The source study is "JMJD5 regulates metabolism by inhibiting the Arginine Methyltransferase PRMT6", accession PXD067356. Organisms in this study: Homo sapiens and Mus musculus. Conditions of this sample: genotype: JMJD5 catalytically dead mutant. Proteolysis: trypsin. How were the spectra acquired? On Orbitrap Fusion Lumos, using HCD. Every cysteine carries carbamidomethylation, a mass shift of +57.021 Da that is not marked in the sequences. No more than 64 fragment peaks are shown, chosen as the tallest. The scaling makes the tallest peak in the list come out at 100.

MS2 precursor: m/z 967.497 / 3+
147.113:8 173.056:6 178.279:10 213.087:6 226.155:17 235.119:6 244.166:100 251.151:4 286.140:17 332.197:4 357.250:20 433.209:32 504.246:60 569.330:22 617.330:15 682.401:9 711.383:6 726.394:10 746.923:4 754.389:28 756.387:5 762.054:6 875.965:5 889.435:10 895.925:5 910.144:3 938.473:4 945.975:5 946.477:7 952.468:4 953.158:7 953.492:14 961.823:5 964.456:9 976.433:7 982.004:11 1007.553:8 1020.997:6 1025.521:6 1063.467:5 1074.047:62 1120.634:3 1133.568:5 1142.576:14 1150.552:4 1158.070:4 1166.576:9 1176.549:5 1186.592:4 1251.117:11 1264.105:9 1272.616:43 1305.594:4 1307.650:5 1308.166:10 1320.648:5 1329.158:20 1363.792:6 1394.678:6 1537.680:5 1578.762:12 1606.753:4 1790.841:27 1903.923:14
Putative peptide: (+43.01)-ELFALHPSPDEEEPIERLSVPDIPK (0.90)
Elemental formula: C130H202N32O43
Intensity explained: 74%
Cleavages seen: 15 of 24
From protein: Dedicator of cytokinesis protein 7 (DOCK7, Q96N67)
Protein positions: 234-258
Marked peaks: 244.166 = y2, 1074.047 = y19^2, 504.246 = b4, 1272.616 = b22^2, 433.209 = b3, 754.389 = b6, 569.330 = y5, 357.250 = y3, 1329.158 = b23^2, 226.155 = y2-18, 286.140 = b2, 617.330 = b5, 1142.576 = y20^2, 982.004 = y17^2, 726.394 = a6, 1308.166 = y23^2, 1264.105 = b22-17^2, 1166.576 = b20^2, 682.401 = y12^2, 147.113 = y1, 213.087 = internal-PD, 1363.792 = y12, 1025.521 = y18^2, 235.119 = internal-HP, 173.056 = b1, 961.823 = parent-17^3, 1537.680 = b13, 1320.648 = b23-17^2, 1133.568 = y20-18^2, 875.965 = y15^2, 938.473 = b8, 1150.552 = b10, 1158.070 = b20-17^2, 746.923 = y13^2, 251.151 = internal-LH, 332.197 = internal-LFA, 910.144 = y24^3